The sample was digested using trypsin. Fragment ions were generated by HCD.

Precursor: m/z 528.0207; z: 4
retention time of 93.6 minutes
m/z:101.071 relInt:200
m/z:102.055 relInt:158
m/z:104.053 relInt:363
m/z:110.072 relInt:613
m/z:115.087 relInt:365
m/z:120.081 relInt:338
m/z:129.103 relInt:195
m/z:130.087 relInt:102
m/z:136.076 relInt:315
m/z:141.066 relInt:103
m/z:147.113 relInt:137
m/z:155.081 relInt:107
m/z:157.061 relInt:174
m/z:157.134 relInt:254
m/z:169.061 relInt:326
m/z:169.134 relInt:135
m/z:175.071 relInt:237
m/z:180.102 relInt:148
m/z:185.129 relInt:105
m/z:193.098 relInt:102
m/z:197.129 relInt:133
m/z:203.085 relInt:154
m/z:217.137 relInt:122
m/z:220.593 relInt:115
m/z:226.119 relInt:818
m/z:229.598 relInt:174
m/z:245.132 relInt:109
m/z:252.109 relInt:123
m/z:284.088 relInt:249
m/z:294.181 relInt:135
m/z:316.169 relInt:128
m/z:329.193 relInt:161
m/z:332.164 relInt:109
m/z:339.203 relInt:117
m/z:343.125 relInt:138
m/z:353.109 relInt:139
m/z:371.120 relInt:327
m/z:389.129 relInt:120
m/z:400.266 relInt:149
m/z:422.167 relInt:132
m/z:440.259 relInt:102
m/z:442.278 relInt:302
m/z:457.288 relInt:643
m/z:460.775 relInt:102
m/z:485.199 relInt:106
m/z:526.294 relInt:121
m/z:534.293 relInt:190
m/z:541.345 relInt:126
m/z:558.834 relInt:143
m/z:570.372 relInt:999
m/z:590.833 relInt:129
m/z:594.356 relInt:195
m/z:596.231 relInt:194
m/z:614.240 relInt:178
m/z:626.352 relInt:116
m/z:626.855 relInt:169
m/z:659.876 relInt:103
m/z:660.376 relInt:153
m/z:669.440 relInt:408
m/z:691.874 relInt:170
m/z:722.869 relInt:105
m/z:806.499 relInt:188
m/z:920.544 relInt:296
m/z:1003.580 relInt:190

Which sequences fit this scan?
EGDSPQLMAIM[Oxidation]NHVLGPRK (0.99)

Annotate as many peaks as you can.
y5 = 570.372, internal PQ = 226.119, y4 = 457.288, immonium H = 110.072, y6 = 669.440, immonium M = 104.053, b4-H2O = 371.120, b2-H2O = 169.061, y8 = 920.544, internal AI-CO = 157.134, b3-H2O = 284.088, immonium Q = 101.071, y1-H2O = 129.103, y11-CH4SO 2+ = 594.356, b6-H2O = 596.231, y9 2+ = 534.293, y9-CH4SO = 1003.580, y7 = 806.499, b6 = 614.240, y12 2+ = 691.874, y11 2+ isotope = 626.855, a1 = 102.055, internal MA = 203.085, y12-CH4SO 2+ isotope = 660.376, y3 = 400.266, y10-CH4SO 2+ = 558.834, y1 = 147.113, y10 2+ = 590.833, internal LMA = 316.169, internal NH = 252.109, internal LM-CO = 217.137, b4 = 389.129, internal PQL = 339.203, y11 2+ = 626.352, internal LM = 245.132, internal AIM[Oxidation] = 332.164, internal GP = 155.081, internal AI = 185.129, y12-CH4SO 2+ = 659.876, y4-NH3 = 440.259, y1-NH3 = 130.087, y8 2+ = 460.775

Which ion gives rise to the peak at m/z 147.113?
m/z 147.113 is y1: the last residue (K), charge 1+.

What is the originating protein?
Villin-1 (Vil1, Q62468), residues 216 to 234.

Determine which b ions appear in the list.
b4 and b6.

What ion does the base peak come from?
m/z 570.372 is labelled y5, which refers to the last 5 residues (LGPRK), charge 1+.